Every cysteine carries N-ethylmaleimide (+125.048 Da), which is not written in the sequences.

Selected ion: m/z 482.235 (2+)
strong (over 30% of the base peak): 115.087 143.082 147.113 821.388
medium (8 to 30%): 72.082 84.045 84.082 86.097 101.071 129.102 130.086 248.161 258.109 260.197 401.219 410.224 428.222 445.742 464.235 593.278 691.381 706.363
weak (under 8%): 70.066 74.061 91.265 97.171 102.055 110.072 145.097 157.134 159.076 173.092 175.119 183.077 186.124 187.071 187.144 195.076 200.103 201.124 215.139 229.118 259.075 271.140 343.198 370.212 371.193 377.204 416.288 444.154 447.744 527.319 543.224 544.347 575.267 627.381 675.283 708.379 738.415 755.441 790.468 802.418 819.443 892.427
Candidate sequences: {"AADLESETK": 0.99}
Modifications: none
Formula: C39H66N10O18
Matched intensity: 65%
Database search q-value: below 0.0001
Source protein: Pre-mRNA-processing factor 6 (Prp6, Q9VVU6)
Location: 369-377
Species: Drosophila melanogaster
Order not fixed by the main ion series: none
Interpreted peaks: 147.113 is y1, 248.161 is y2, 377.204 is y3, 464.235 is y4, 593.278 is y5, 706.363 is y6, 821.388 is y7, 892.427 is y8, 143.082 is b2, 258.109 is b3, 371.193 is b4, 129.102 is y1-H2O, 130.086 is y1-NH3, 575.267 is y5-H2O, 115.087 is a2, 343.198 is a4, 159.076 is int(AD-CO), 187.071 is int(AD), 201.124 is int(DL-CO), 229.118 is int(DL), 74.061 is Imm-T, 84.045 is Imm-E-H2O, 84.082 is Imm-K-NH3, 86.097 is Imm-L/I, 102.055 is Imm-E
Looks chimeric with: AAQM(ox)QGVLK [z=2] - 260.197 is y2, 271.140 is b3, 416.288 is y4, 544.347 is y5, 691.381 is y6, 819.443 is y7

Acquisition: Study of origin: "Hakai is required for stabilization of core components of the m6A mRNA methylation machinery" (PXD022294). The material is from Drosophila melanogaster. The sample: strain: S2R+; material: cells; genotype: control knockdown (lacZ dsRNA). The proteins were cleaved with trypsin. Acquisition details: instrument Q Exactive Plus, fragmentation HCD.